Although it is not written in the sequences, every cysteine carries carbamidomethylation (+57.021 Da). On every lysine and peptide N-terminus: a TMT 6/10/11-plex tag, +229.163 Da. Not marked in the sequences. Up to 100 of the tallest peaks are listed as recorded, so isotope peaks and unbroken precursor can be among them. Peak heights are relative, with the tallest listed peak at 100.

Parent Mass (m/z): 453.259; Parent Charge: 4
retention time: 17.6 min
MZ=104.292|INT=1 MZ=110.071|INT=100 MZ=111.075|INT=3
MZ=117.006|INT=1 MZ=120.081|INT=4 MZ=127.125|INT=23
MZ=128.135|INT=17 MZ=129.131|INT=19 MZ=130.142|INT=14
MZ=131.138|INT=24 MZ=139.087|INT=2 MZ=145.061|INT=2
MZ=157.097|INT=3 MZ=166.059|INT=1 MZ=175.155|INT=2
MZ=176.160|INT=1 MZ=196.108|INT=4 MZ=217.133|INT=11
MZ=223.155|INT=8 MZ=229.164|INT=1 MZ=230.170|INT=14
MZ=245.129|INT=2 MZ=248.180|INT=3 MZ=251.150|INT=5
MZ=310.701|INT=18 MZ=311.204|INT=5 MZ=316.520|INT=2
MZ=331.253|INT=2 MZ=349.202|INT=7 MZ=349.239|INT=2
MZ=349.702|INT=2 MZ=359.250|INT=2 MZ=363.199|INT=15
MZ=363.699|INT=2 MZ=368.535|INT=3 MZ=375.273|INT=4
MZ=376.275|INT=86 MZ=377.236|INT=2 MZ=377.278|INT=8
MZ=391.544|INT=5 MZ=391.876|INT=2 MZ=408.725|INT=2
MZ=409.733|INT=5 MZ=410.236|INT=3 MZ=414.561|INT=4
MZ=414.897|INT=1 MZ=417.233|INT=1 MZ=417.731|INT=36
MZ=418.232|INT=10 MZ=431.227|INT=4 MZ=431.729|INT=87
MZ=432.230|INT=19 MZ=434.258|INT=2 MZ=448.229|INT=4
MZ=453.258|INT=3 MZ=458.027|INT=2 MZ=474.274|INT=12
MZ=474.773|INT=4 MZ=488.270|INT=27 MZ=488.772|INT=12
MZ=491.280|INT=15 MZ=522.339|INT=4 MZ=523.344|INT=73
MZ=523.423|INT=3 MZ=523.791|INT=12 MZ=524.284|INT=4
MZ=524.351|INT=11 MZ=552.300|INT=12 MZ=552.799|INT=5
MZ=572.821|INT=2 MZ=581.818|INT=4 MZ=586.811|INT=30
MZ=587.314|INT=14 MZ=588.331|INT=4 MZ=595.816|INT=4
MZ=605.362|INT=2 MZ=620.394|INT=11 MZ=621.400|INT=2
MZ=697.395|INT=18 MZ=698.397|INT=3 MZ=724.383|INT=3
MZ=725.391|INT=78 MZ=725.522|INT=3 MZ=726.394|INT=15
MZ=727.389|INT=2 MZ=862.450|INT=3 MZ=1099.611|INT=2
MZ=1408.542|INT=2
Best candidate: FGGPHHIAGSPFK (very high, 99%)
PTMs: only the fixed ones
Calculated monoisotopic mass: 1809.0092 Da
Matched intensity: 84%
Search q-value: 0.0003
Source protein: Filamin (Q90WF1)
Position in protein: 2450-2462
Organism: Gallus gallus
Precursor neutral mass: 1809.007 Da
Explained peaks:
| m/z | ion |
|---|---|
| 376.275 | y1 |
| 523.344 | y2 |
| 620.394 | y3 |
| 310.701 | y3++ |
| 377.236 | b1 |
| 434.258 | b2 |
| 491.280 | b3 |
| 588.331 | b4 |
| 725.391 | b5 |
| 363.199 | b5++ |
| 862.450 | b6 |
| 431.729 | b6++ |
| 488.270 | b7++ |
| 523.791 | b8++ |
| 552.300 | b9++ |
| 368.535 | b9+++ |
| 595.816 | b10++ |
| 359.250 | y1-NH3 |
| 409.733 | y6-NH3++ |
| 586.811 | b10-H2O++ |
| 349.239 | a1 |
| 697.395 | a5 |
| 453.258 | parent++++ |
| 145.061 | int(GS) |
| 217.133 | int(PF-CO) |
| 223.155 | int(HI-CO) |
| 245.129 | int(PF) |
| 251.150 | int(HI) |
| 110.071 | immonium H |
| 120.081 | immonium F |
| 230.170 | cleaved tag |
| 127.125 | tag reporter |
| 128.135 | tag reporter |
| 129.131 | tag reporter |
| 130.142 | tag reporter |
| 131.138 | tag reporter |
| 111.075 | immonium H iso1 |
| 311.204 | y3++ iso1 |
| 363.699 | b5++ iso1 |
| 377.278 | y1 iso1 |
| 410.236 | y6-NH3++ iso1 |
| 432.230 | b6++ iso1 |
| 488.772 | b7++ iso1 |
| 552.799 | b9++ iso1 |
| 587.314 | b10-H2O++ iso1 |
| 621.400 | y3 iso1 |
| 698.397 | a5 iso1 |
| 726.394 | b5 iso1 |

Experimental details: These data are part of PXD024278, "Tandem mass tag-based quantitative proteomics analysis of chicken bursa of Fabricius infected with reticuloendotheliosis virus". Taxonomy: Gallus gallus. The sample: strain: specific-pathogen-free chicken; material: bursa of Fabricius; fraction: 5. Enzyme used for proteolysis: trypsin. The mass spectrometer used was Q Exactive Plus, with HCD as the fragmentation method.